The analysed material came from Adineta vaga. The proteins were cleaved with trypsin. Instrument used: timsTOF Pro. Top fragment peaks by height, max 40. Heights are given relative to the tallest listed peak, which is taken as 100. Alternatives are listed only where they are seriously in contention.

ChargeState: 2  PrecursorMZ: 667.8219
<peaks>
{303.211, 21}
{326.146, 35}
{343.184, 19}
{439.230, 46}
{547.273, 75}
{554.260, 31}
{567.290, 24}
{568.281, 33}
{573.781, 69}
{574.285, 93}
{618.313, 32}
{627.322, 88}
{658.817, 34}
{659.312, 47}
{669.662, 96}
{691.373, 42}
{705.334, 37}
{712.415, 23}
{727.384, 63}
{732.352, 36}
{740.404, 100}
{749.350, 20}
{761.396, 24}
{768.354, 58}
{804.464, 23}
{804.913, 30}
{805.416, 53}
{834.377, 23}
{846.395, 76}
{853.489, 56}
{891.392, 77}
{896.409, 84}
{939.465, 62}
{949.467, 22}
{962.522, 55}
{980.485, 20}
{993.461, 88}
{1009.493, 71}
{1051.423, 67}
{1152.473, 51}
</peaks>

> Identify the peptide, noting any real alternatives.
1) STHLQVDEYSR (0.99)

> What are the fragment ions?
- b3+, 326.146
- b4+, 439.230
- y4+, 554.260
- b5+, 567.290
- y9++, 573.781
- y9++ iso1, 574.285
- precursor-H2O++, 658.817
- precursor-NH3++, 659.312
- y6+, 768.354
- y7+, 896.409
- y8+, 1009.493

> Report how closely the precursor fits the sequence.
Taking 667.8204 as the calculated m/z, the error equals +2.2 ppm.

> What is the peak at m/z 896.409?
You are looking at y7+ at m/z 896.409, which corresponds to the last 7 residues (QVDEYSR), charge 1+.